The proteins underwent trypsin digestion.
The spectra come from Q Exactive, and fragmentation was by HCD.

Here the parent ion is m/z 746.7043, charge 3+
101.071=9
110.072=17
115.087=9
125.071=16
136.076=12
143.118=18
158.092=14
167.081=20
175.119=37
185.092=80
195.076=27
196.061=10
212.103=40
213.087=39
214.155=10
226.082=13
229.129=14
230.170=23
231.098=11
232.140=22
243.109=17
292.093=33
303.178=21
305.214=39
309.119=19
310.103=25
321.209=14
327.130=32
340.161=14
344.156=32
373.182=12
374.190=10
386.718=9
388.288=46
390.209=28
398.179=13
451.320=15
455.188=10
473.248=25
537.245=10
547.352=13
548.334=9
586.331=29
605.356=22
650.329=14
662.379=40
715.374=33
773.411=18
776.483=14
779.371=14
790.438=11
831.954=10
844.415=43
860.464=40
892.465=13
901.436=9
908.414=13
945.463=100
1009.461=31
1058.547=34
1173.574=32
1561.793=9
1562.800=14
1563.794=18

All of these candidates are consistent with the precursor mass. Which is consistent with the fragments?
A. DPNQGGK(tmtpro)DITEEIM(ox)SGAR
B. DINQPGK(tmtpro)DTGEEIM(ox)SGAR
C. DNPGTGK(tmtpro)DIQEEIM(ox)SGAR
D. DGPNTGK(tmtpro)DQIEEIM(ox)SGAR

A
b and y ions matched to peaks: 12 for A, 7 for B, 8 for C and 7 for D.

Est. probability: 0.99
Peak annotations:
mz,ion
101.071,immonium Q
158.092,y1-NH3
175.119,y1
185.092,a2
195.076,b2-H2O
213.087,b2
229.129,y2-NH3
243.109,internal QGG
303.178,y3
305.214,cleaved tag
309.119,b3-H2O
310.103,b3-NH3
327.130,b3
340.161,internal PNQ
373.182,y4-NH3
390.209,y4
455.188,b4
473.248,y5-CH4SO
537.245,y5
547.352,internal GGK(tmtpro)
586.331,y6-CH4SO
605.356,internal GK(tmtpro)D
650.329,y6
662.379,internal GGK(tmtpro)D
715.374,y7-CH4SO
779.371,y7
844.415,y8-CH4SO
860.464,y14-CH4SO^2
892.465,y14^2
908.414,y8
945.463,y9-CH4SO
1009.461,y9
1058.547,y10-CH4SO
1173.574,y11-CH4SO